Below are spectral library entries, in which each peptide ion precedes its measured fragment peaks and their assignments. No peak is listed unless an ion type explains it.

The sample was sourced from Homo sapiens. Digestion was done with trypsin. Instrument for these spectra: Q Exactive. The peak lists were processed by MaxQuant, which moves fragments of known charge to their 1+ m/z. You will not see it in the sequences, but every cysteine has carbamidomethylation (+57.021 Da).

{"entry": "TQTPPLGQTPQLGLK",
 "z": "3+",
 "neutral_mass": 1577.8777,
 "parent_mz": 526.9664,
 "peak_list": [[129.103, 100, "y(1)-H2O"], [130.087, 41, "y(1)-NH3"], [147.114, 57, "y(1)"], [212.105, 12, "b(2)-H2O"], [213.089, 9, "b(2)-NH3"], [230.115, 45, "b(2)"], [317.220, 12, "y(3)"], [430.305, 24, "y(4)"], [525.268, 17, "b(5)"], [558.361, 8, "y(5)"], [655.416, 85, "y(6)"], [756.455, 13, "y(7)"], [924.531, 12, "y(9)-NH3"]]}
Estimated probability: 98%

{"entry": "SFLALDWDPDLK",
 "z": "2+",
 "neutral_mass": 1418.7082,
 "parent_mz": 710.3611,
 "peak_list": [[120.082, 40, "imm. F"], [129.103, 17, "y(1)-H2O"], [130.087, 8, "y(1)-NH3"], [147.114, 14, "y(1)"], [157.134, 12, "internal LA-CO"], [159.092, 13, "imm. W"], [185.094, 4, "internal DP-CO"], [185.130, 14, "internal LA"], [201.125, 22, "internal LD-CO"], [207.114, 100, "a(2)"], [213.088, 22, "internal DP"], [229.120, 8, "internal LD"], [233.167, 12, "internal FL-CO"], [235.109, 69, "b(2)"], [242.189, 3, "y(2)-H2O"], [260.199, 39, "y(2)"], [261.162, 12, "internal FL"], [274.121, 5, "internal DW-CO"], [300.160, 4, "internal ALD"], [302.116, 8, "internal DW"], [326.174, 11, "internal PDL"], [328.116, 10, "internal DPD"], [330.183, 3, "b(3)-H2O"], [348.194, 32, "b(3)"], [375.224, 4, "y(3)"], [417.143, 8, "internal DWD"], [419.233, 4, "b(4)"], [441.204, 5, "internal DPDL"], [454.273, 6, "y(4)-H2O"], [472.280, 98, "y(4)"], [530.231, 4, "internal LDWD"], [587.307, 4, "y(5)"], [773.386, 13, "y(6)"], [888.415, 14, "y(7)"], [1001.499, 10, "y(8)"], [1072.546, 12, "y(9)"]]}
Estimated probability: 99%